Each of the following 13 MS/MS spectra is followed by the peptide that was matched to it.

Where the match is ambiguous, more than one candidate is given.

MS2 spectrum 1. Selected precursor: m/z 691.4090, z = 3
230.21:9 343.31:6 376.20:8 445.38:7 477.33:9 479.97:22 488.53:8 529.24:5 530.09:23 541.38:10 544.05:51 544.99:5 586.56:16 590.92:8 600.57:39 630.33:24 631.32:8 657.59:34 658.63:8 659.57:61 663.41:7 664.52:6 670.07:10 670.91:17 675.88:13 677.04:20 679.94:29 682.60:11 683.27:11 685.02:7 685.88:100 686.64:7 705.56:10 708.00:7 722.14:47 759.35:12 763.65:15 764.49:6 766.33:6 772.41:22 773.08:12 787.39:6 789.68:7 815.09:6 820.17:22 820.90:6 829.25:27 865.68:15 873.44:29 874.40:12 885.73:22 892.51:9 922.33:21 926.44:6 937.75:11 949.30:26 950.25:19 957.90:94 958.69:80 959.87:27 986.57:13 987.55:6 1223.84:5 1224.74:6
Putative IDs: {"(tmt)-LK(tmt)GSNQLNETLLQR": "99%"}
Calculated monoisotopic mass: 2071.2155 Da
Matched intensity: 36%
Bond coverage: 9 of 13
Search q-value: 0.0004
Peak assignments: y(4) 529.24; y(5) 630.33; y(6) 759.35; y(7) 873.44; y(8) 986.57; y(13)^2+ 865.68; b(1) 343.31; b(5)^2+ 479.97; b(6)^2+ 544.05; b(7)^2+ 600.57; b(8)^2+ 657.59; b(9)^2+ 722.14; b(10)^2+ 772.41; b(11)^2+ 829.25; b(12)^2+ 885.73; b(2)-H2O 682.60; b(10)-H2O^2+ 763.65; b(11)-H2O^2+ 820.17; y(5) isotope 631.32; y(7) isotope 874.40; y(8) isotope 987.55

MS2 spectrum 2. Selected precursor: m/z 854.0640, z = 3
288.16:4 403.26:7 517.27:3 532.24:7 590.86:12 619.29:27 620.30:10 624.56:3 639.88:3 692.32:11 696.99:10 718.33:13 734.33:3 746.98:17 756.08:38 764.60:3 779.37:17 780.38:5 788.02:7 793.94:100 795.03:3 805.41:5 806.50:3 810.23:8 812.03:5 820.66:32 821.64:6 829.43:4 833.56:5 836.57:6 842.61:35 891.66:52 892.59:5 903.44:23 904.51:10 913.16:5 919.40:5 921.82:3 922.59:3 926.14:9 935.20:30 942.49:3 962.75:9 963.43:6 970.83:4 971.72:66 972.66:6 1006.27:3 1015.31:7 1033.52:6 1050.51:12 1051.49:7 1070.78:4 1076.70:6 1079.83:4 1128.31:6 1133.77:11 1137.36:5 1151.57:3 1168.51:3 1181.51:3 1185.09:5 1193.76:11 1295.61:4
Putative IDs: {"(tmt)-GDFANANNFDNTFGQVSEDLR": "99%"}
Calculated monoisotopic mass: 2559.1829 Da
Matched intensity: 37%
Bond coverage: 15 of 20
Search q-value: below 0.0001
Protein match: Fibrinogen alpha chain (Fga, P06399)
Protein's organism: Rattus norvegicus
Peak assignments: y(2) 288.16; y(3) 403.26; y(4) 532.24; y(5) 619.29; y(6) 718.33; y(8) 903.44; y(9) 1050.51; y(10) 1151.57; y(17)^2+ 970.83; b(5) 734.33; b(6) 805.41; b(7) 919.40; b(9)^2+ 590.86; b(10) 1295.61; b(12)^2+ 756.08; b(16)^2+ 971.72; b(20)^2+ 1193.76; b(12)-H2O^2+ 746.98; b(6) isotope 806.50; y(8) isotope 904.51; y(9) isotope 1051.49

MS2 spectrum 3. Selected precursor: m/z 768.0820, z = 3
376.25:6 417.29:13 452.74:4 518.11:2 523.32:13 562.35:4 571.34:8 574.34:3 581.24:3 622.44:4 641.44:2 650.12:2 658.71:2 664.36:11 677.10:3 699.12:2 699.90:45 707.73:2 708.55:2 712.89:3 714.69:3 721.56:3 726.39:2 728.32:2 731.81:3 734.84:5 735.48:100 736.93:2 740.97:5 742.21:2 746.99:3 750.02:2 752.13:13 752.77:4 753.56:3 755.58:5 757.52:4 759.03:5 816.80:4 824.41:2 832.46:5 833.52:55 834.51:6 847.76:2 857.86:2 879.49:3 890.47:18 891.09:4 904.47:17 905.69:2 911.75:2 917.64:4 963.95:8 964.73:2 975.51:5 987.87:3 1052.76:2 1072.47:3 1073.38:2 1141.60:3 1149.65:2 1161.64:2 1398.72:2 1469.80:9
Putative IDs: {"(tmt)-HNIMVSTEWAAPNVFK(tmt)": "99%"}
Calculated monoisotopic mass: 2301.2346 Da
Matched intensity: 72%
Bond coverage: 8 of 15
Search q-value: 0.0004
Protein match: Methanethiol oxidase (Selenbp1, Q8VIF7)
Protein's organism: Rattus norvegicus
Peak assignments: y(1) 376.25; y(2) 523.32; y(3) 622.44; y(5) 833.52; y(5)^2+ 417.29; y(6) 904.47; y(6)^2+ 452.74; y(7) 975.51; y(8) 1161.64; y(8)^2+ 581.24; b(5) 824.41; b(8) 1141.60; b(8)^2+ 571.34; b(9)^2+ 664.36; b(10) 1398.72; b(10)^2+ 699.90; b(11) 1469.80; b(11)^2+ 735.48; b(14)^2+ 890.47; b(15)^2+ 963.95; b(11)-H2O^2+ 726.39; y(5) isotope 834.51

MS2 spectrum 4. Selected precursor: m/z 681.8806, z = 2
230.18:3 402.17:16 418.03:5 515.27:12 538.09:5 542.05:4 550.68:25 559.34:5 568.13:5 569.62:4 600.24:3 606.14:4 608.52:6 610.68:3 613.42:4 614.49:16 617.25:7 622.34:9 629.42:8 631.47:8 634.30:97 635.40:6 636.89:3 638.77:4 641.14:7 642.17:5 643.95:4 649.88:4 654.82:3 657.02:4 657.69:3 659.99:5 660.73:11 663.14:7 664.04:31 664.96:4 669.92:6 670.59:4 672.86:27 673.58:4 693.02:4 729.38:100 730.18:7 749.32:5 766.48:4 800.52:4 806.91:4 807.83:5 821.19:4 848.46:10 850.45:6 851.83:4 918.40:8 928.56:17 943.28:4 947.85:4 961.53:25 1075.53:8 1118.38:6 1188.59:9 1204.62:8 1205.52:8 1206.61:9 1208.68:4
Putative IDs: {"(tmt)-GDIVDAQFLR": "99%"}
Calculated monoisotopic mass: 1361.7506 Da
Matched intensity: 55%
Bond coverage: 8 of 9
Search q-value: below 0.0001
Peak assignments: y(5) 634.30; y(6) 749.32; y(7) 848.46; y(8) 961.53; b(2) 402.17; b(3) 515.27; b(4) 614.49; b(5) 729.38; b(6) 800.52; b(7) 928.56; b(8) 1075.53; b(9) 1188.59; y(5)-NH3 617.25; parent-H2O^2+ 672.86; y(5) isotope 635.40; b(5) isotope 730.18

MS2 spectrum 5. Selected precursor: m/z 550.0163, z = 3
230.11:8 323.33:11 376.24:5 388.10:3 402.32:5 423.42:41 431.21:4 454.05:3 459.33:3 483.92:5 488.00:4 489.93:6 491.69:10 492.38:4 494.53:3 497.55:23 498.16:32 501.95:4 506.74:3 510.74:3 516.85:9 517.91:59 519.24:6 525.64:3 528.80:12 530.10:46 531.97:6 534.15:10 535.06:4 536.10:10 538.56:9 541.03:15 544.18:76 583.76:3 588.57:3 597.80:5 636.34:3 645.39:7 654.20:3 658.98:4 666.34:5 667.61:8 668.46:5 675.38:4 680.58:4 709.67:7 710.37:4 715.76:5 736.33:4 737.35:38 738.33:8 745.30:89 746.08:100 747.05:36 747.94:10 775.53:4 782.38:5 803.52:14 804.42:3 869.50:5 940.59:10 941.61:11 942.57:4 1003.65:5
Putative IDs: {"(tmt)-SK(tmt)EAEIK(tmt)R": "99%"}
Calculated monoisotopic mass: 1647.0288 Da
Matched intensity: 24%
Bond coverage: 4 of 7
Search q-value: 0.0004
Peak assignments: y(3) 645.39; y(3)^2+ 323.33; y(5)^2+ 423.42; y(6)^2+ 488.00; b(3) 803.52; b(5) 1003.65; b(7)^2+ 737.35; a(3) 775.53; parent-H2O^3+ 544.18; b(3) isotope 804.42

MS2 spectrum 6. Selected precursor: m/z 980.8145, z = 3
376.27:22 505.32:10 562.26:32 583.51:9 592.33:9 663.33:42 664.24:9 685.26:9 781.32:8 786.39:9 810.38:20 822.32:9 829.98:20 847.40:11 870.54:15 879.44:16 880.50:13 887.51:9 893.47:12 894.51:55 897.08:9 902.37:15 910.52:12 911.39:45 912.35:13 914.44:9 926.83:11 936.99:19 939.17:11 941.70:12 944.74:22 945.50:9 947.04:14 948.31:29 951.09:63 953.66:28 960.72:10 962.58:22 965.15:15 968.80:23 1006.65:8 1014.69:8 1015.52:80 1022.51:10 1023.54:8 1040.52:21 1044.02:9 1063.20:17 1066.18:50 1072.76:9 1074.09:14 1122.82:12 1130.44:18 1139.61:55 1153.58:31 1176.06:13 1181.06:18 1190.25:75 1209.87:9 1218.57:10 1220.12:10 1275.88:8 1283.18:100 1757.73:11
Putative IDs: {"(tmt)-VIHNEFTLGEEC(cam)ELETM(ox)TGEK(tmt)": "99%"}
Calculated monoisotopic mass: 2939.4298 Da
Matched intensity: 67%
Bond coverage: 12 of 20
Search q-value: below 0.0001
Protein match: Fatty acid-binding protein, liver (Fabp1, P02692)
Protein's organism: Rattus norvegicus
Peak assignments: y(1) 376.27; y(2) 505.32; y(3) 562.26; y(4) 663.33; y(5) 810.38; y(6) 911.39; y(7) 1040.52; y(8) 1153.58; y(11)^2+ 786.39; y(13) 1757.73; y(13)^2+ 879.44; b(5) 822.32; b(8)^2+ 592.33; b(10)^2+ 685.26; b(12)^2+ 829.98; b(13)^2+ 894.51; b(14)^2+ 951.09; b(15)^2+ 1015.52; b(16)^2+ 1066.18; b(17)^2+ 1139.61; b(18)^2+ 1190.25; b(19)^2+ 1218.57; b(20)^2+ 1283.18; y(6)-H2O 893.47; y(7)-H2O 1022.51; y(13)-H2O^2+ 870.54; b(15)-H2O^2+ 1006.65; b(17)-H2O^2+ 1130.44; b(18)-H2O^2+ 1181.06; y(4) isotope 664.24; y(6) isotope 912.35

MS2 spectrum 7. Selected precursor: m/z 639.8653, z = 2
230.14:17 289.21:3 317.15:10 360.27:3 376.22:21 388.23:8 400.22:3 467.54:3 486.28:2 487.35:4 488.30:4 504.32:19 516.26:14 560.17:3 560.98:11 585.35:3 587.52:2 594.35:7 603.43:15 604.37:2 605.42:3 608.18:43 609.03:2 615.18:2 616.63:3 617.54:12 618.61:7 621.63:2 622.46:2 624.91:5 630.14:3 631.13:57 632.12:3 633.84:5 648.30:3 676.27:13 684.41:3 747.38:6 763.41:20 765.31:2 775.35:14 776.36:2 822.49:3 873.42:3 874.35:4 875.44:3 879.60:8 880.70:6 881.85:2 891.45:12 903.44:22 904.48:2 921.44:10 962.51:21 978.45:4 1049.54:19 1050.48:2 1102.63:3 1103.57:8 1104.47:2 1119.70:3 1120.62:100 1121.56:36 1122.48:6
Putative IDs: {"(tmt)-SAQC(cam)VQK(tmt)": "99%"}
Calculated monoisotopic mass: 1277.7168 Da
Matched intensity: 45%
Bond coverage: 6 of 6
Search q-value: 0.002
Peak assignments: y(1) 376.22; y(2) 504.32; y(3) 603.43; y(4) 763.41; y(5) 891.45; y(6) 962.51; b(1) 317.15; b(2) 388.23; b(3) 516.26; b(4) 676.27; b(5) 775.35; b(6) 903.44; y(2)-H2O 486.28; y(2)-NH3 487.35; y(3)-H2O 585.35; y(5)-H2O 873.42; y(5)-NH3 874.35; a(1) 289.21; a(2) 360.27; a(3) 488.30; a(4) 648.30; a(5) 747.38; parent-H2O^2+ 631.13; y(3) isotope 604.37; b(5) isotope 776.36; b(6) isotope 904.48

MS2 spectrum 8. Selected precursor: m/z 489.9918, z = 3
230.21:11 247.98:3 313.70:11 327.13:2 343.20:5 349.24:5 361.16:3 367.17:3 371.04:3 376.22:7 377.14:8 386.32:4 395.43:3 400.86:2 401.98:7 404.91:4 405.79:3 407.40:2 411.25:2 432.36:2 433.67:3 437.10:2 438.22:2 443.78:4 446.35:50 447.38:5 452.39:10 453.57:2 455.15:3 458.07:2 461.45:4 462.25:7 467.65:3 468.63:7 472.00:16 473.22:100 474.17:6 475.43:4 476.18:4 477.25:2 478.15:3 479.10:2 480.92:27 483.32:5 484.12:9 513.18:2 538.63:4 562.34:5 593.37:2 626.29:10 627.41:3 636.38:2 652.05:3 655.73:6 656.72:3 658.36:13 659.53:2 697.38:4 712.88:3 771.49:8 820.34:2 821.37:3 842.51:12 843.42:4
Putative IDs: {"(tmt)-LTTLLAHK(tmt)L": "95%"}
Calculated monoisotopic mass: 1466.9590 Da
Matched intensity: 31%
Bond coverage: 6 of 8
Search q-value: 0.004
Peak assignments: y(3) 626.29; y(3)^2+ 313.70; y(4) 697.38; y(6)^2+ 462.25; b(1) 343.20; b(4) 658.36; b(5) 771.49; b(6) 842.51; b(8)^3+ 446.35; b(5)-H2O^2+ 377.14; parent-H2O^3+ 484.12; y(3) isotope 627.41; b(4) isotope 659.53; b(6) isotope 843.42

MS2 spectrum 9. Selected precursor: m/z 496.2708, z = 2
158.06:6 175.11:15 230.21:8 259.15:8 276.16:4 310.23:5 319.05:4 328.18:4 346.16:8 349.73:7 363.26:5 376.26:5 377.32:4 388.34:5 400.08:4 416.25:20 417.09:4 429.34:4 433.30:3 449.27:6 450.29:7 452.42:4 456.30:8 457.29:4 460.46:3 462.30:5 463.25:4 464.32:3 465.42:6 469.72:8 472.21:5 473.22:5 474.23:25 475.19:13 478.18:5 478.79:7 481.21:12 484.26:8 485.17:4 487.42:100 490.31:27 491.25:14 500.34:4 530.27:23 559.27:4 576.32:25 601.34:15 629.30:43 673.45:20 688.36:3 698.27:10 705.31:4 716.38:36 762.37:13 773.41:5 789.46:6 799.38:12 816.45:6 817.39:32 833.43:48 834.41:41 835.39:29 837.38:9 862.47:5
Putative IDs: {"(tmt)-GENVSTR": "99%"}
Calculated monoisotopic mass: 990.5297 Da
Matched intensity: 48%
Bond coverage: 6 of 6
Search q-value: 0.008
Protein match: Long-chain fatty acid transport protein 5 (Slc27a5, Q9ES38)
Protein's organism: Rattus norvegicus
Peak assignments: y(1) 175.11; y(2) 276.16; y(3) 363.26; y(4) 462.30; y(5) 576.32; y(6) 705.31; b(2) 416.25; b(3) 530.27; b(4) 629.30; b(5) 716.38; b(6) 817.39; y(1)-NH3 158.06; y(3)-NH3 346.16; y(5)-NH3 559.27; b(5)-H2O 698.27; b(6)-H2O 799.38; a(4) 601.34; a(6) 789.46; a(1) or y(2)-NH3 259.15; parent-H2O^2+ 487.42; b(2) isotope 417.09

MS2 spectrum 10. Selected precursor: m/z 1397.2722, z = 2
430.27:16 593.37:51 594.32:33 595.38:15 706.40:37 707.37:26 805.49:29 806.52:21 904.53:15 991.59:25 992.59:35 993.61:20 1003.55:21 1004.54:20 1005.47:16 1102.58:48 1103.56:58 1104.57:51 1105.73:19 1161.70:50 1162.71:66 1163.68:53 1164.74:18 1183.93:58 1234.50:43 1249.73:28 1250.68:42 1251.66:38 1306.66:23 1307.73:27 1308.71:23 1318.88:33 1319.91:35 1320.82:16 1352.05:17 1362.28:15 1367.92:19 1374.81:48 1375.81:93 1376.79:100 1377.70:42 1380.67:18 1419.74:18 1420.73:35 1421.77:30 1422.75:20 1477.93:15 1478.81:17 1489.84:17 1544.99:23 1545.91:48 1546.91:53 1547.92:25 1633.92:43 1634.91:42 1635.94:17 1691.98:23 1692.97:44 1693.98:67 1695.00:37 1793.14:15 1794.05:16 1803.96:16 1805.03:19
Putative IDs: {"(tmt)-VTPGSTC(cam)AVFGLGGVGLSVVIGC(cam)K(tmt)": "99%"}
Calculated monoisotopic mass: 2792.5334 Da
Matched intensity: 22%
Bond coverage: 12 of 23
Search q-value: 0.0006
Peak assignments: y(3) 593.37; y(4) 706.40; y(5) 805.49; y(6) 904.53; y(7) 991.59; y(9) 1161.70; y(12) 1374.81; y(14) 1544.99; y(15) 1691.98; b(2) 430.27; b(8) 1003.55; b(9) 1102.58; b(10) 1249.73; b(11) 1306.66; b(12) 1419.74

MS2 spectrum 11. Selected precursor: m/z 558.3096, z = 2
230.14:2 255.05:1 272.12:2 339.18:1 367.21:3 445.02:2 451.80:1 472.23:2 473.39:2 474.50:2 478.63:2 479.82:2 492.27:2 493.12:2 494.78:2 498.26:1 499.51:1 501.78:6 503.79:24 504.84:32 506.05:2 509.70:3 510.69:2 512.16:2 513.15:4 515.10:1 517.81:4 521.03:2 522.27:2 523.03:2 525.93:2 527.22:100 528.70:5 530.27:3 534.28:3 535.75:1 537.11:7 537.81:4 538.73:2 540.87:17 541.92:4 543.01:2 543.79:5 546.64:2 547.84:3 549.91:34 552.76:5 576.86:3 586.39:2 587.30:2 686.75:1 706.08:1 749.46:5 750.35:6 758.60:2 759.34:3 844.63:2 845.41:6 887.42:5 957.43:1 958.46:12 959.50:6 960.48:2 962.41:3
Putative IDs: {"(tmt)-HYISNPR": "90%"}
Calculated monoisotopic mass: 1114.6086 Da
Matched intensity: 3%
Bond coverage: 3 of 6
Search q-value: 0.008
Peak assignments: y(6) 749.46; b(1) 367.21; b(2) 530.27; b(5) 844.63

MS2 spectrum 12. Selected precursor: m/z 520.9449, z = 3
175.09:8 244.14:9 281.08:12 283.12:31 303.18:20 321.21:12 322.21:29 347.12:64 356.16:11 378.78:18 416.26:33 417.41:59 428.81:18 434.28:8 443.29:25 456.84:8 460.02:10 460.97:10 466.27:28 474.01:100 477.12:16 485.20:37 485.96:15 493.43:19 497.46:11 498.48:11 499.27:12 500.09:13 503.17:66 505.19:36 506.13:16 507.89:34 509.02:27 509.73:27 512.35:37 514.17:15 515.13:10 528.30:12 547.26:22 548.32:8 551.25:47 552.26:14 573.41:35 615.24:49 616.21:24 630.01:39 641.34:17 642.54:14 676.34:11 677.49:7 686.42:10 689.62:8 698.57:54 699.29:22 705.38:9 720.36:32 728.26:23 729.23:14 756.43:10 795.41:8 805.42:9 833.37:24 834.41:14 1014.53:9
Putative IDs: {"(tmt)-LANIDEEMLQR": "90%"}
Calculated monoisotopic mass: 1559.8180 Da
Matched intensity: 22%
Bond coverage: 8 of 10
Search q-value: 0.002
Protein match: Arginine--tRNA ligase, cytoplasmic (Rars1, P40329)
Protein's organism: Rattus norvegicus
Peak assignments: y(1) 175.09; y(2) 303.18; y(3) 416.26; y(4) 547.26; y(5) 676.34; y(6) 805.42; b(3) 528.30; b(4) 641.34; b(5) 756.43; b(5)^2+ 378.78; b(6)^2+ 443.29; b(7) 1014.53; b(7)^2+ 507.89; b(8)^2+ 573.41; b(9)^2+ 630.01; b(6)-H2O^2+ 434.28; y(4) isotope 548.32

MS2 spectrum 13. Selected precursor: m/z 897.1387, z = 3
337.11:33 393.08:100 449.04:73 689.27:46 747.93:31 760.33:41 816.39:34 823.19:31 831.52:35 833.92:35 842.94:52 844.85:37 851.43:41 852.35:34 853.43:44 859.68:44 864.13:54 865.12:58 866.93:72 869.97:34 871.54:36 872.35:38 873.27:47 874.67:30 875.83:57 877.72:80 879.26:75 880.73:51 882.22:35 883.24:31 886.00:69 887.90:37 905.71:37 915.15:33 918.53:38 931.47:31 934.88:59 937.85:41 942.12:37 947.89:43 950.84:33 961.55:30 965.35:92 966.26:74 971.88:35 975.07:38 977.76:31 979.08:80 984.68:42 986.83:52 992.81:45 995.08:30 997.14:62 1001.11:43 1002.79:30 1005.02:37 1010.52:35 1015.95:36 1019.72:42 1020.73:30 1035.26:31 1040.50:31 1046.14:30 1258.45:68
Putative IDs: {"(tmt)-VFDWIEANLNEQQIASNTLVR": "90%"}
Calculated monoisotopic mass: 2688.4074 Da
Matched intensity: 11%
Bond coverage: 5 of 20
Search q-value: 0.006
Peak assignments: y(6) 689.27; y(7) 760.33; y(8) 873.27; y(11) 1258.45; b(12)^2+ 844.85; b(14)^2+ 965.35

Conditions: The sample comes from Rattus norvegicus. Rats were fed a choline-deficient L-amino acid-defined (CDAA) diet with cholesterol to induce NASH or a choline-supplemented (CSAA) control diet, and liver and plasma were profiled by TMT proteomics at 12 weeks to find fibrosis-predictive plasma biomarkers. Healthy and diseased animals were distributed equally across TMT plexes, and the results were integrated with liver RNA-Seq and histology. Sample conditions: strain: Han Wistar (RjHan:WI); time: 12 weeks on diet; diet: CDAA and CSAA animals mixed in one TMT plex. The digesting enzyme was trypsin. MS instrument: Orbitrap Fusion Lumos | fragmentation: CID. Fragment m/z values are accurate only to about 0.5.